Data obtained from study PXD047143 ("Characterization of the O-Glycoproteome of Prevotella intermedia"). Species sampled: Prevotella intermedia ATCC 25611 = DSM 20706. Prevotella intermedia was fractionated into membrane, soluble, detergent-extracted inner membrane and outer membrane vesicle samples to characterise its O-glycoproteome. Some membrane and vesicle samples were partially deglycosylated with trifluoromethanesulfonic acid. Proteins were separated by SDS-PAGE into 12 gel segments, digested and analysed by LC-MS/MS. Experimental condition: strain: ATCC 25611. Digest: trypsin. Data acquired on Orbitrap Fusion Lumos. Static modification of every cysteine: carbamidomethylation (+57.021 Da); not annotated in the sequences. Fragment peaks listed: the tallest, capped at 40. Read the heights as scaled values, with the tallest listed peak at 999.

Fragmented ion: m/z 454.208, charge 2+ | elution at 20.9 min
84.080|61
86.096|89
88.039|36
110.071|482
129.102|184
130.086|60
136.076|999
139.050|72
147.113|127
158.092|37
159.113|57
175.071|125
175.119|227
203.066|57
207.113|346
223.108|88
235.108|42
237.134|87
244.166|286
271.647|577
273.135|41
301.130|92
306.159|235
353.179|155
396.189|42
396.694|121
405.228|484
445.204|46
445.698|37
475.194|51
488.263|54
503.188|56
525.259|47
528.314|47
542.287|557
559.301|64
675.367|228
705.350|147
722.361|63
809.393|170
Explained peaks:
y1 +R 175.119
y2 +M 306.159
y3 +V 405.228
y4 +H 542.287
y4 2+ 271.647
y5 +Y 705.350
y5 2+ 353.179
y6 2+ +S 396.694
b2 +DS 203.066
b4 +YH 503.188
y1-NH3 158.092
y4-NH3 525.259
a1 88.039
a2 175.071
a4 475.194
parent-H2O 2+ 445.204
parent-NH3 2+ 445.698
HV internal 237.134
YH-CO internal 273.135
YH internal 301.130
imm(H) 110.071
imm(Y) 136.076
Top hit: DSYHVMR, confident
Modified residues: none | Theoretical neutral mass: 906.4018 Da | Explained intensity: 69% | Bond coverage: 6 of 6 | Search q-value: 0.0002 | Source protein: NADH-quinone oxidoreductase subunit B (nuoB, A0A0H5BMP9) | Location: 137-143 | Taxon: Prevotella intermedia | Precursor neutral mass: 906.401 Da | Order taken from the database: none